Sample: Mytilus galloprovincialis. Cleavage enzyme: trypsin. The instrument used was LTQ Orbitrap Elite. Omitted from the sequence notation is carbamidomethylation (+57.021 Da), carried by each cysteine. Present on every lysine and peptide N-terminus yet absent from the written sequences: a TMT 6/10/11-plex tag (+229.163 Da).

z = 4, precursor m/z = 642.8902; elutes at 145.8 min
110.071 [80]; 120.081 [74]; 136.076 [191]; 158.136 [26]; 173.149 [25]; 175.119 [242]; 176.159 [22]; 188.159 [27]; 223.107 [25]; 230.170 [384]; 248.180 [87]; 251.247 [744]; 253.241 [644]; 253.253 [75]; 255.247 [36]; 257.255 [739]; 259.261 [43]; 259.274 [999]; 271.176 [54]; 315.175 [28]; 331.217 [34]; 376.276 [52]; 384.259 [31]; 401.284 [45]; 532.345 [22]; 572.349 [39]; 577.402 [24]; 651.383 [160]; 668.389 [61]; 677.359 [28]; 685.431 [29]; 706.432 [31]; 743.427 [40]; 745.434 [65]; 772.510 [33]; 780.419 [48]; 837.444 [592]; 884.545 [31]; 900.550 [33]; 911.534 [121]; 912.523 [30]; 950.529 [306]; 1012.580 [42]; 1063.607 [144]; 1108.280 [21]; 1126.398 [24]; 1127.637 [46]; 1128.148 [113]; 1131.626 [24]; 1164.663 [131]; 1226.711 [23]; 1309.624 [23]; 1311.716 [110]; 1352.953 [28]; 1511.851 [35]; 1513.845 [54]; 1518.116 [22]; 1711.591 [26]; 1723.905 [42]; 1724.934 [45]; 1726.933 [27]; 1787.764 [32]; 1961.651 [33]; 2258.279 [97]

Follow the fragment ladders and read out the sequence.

Precursor: m/z 642.8902; charge: 4+; neutral mass: 2567.532 Da.

Series: y; read from: C-terminus; start: water plus a proton (19.018):
y1 175.119: +156.101 = R
y3 401.284: +226.165 = tentatively L/I + L/I
y5 651.383: +250.099 = a gap that could be S + Y
y6 780.419: +129.036 = E
y7 837.444: +57.025 = G
y8 950.529: +113.085 = L/I
y9 1063.607: +113.078 = L/I
y10 1164.663: +101.056 = T
y11 1311.716: +147.053 = F
The gap from the last y ion to the whole peptide (MH+) is 1256.82, which corresponds to a stretch of undetermined residues

From the N-terminus, the b series, with one proton (1.007) as its origin:
b1 331.217: +330.210 = T with the terminal +229.16
b? 900.550: +569.333 = a stretch of undetermined residues

Joining the ladders at b 900.550 and y 1311.716: 357.28 = K(+229.16)

Reading, N- to C-terminus: T[gap 569.333]KFTLLGE[gap 250.099][gap 226.165]R (unresolved stretches are given as masses). Any L could be I.

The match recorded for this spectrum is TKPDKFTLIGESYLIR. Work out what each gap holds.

K(+229.16)PD weighs 569.338, for the gap of 569.333.
SY weighs 250.095, for the gap of 250.099.
LI weighs 226.168, for the gap of 226.165.
Peptide mass: 2567.530 Da (calculated).

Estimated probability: 0.99
Marked peaks: 175.119 [y1], 401.284 [y3], 651.383 [y5], 780.419 [y6], 837.444 [y7], 950.529 [y8], 1063.607 [y9], 1164.663 [y10], 1311.716 [y11], 331.217 [b1], 900.550 [b4], 271.176 [y2-NH3], 384.259 [y3-NH3], 120.081 [F immonium], 136.076 [Y immonium], 230.170 [cleaved tag]
Probable co-eluting peptide: KITLTPEIGLNLR, charge 3, m/z 642.74; its peaks: 572.349 [y5], 685.431 [y6], 911.534 [y8], 1012.580 [y9], 1226.711 [y11]